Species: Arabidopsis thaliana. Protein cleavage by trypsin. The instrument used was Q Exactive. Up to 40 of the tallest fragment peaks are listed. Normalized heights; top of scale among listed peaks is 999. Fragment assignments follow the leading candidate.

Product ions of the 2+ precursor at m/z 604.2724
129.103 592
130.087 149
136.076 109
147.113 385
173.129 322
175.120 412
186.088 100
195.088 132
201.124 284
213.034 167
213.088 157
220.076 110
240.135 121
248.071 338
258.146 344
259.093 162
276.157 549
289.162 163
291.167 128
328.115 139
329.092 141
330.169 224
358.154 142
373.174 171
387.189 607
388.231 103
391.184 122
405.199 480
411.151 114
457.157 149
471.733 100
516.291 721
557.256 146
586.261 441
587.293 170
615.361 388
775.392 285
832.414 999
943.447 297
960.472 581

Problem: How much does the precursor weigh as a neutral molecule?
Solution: Neutral mass = 2 × (m/z − 1.00728) = 1206.530 Da.

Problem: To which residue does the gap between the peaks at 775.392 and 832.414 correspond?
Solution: The two peaks differ by 57.022; this matches glycine (G), residue mass 57.021.

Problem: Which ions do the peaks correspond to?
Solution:
mz,ion
175.120,y1
220.076,a2
248.071,b2
289.162,y2
388.231,y3
516.291,y5
615.361,y6
775.392,y7
832.414,y8
943.447,y9-NH3
960.472,y9

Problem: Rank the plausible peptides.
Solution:
1. SC(+57.02)QGC(+57.02)VGAVNR, near certain, 99%

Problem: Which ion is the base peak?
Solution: m/z 832.414 is assigned as y8, that is, the last 8 residues (GCVGAVNR), charge 1+.

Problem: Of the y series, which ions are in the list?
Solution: y1, y2, y3, y5, y6, y7, y8 and y9.

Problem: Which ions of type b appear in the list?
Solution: b2.